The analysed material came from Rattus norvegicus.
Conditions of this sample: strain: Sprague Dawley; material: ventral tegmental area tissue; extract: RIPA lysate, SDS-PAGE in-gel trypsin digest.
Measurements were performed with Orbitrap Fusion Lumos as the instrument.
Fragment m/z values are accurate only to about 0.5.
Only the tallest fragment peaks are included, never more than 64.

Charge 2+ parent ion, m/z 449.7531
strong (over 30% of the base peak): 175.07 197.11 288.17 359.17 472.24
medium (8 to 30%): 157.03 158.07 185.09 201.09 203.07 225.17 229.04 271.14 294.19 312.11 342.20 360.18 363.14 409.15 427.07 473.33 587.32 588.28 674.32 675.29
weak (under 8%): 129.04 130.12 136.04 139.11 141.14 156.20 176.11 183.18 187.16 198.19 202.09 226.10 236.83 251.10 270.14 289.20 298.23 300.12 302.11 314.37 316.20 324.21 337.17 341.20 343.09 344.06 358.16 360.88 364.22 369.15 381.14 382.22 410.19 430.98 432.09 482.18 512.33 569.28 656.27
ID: [Dehydrated]-ELSDIALR
P(correct): 0.99
Chemical formula: C39H67N11O13
Calculated monoisotopic mass: 897.4920 Da
Precursor mass error: -0.4 ppm
Protein: Fructose-bisphosphate aldolase C (Aldoc, P09117)
Protein's organism: Rattus norvegicus
Measured neutral mass: 897.492 Da
Order not fixed by the main ion series: E1-L2
Peak annotations:
175.07	y1
288.17	y2
359.17	y3
472.24	y4
587.32	y5
674.32	y6
225.17	b2
312.11	b3
427.07	b4
157.03	y1-H2O
270.14	y2-H2O
271.14	y2-NH3
341.20	y3-H2O
342.20	y3-NH3
569.28	y5-H2O
409.15	b4-H2O
197.11	a2
294.19	b3-H2O or y5++
360.18	y3 iso1
410.19	b4-H2O iso1
473.33	y4 iso1
588.28	y5 iso1
675.29	y6 iso1